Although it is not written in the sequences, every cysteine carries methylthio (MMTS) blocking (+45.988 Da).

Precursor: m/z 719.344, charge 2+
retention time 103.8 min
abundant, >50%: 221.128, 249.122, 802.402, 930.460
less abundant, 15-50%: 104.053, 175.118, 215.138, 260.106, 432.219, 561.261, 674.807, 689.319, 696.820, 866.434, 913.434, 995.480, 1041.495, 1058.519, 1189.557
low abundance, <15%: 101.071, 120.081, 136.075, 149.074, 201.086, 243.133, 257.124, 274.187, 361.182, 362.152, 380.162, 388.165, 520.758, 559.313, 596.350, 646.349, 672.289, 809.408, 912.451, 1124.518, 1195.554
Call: TFMQQLQEAGER, probability 99%
Modifications: none | Elemental formula: C60H96N18O21S | Bonds covered: 9 of 11 | Protein match: Very-long-chain 3-oxoacyl-CoA reductase (IFA38, P38286) | Location: 2-13 | Taxon: Saccharomyces cerevisiae | Measured neutral mass: 1436.673 Da
Assigned peaks:
immonium Q	101.071
immonium M	104.053
immonium F	120.081
y1	175.118
internal-EA	201.086
a2	221.128
b2	249.122
internal-QQ	257.124
internal-MQ	260.106
y3	361.182
b3-H2O	362.152
b3	380.162
internal-MQQ	388.165
y4	432.219
y9-H2O++	520.758
y5	561.261
y6-NH3	672.289
y6	689.319
y7	802.402
y8-H2O	912.451
y8-NH3	913.434
y8	930.460
y9-NH3	1041.495
y9	1058.519
y10	1189.557

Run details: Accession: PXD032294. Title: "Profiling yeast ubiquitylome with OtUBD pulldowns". In terms of species, the sample is from Saccharomyces cerevisiae. Sample details: material: whole cell lysate, affinity pulldown eluate; medium: YPD; time: mid-exponential phase. Digestion was done with trypsin. Tandem mass spectra were obtained on Q Exactive.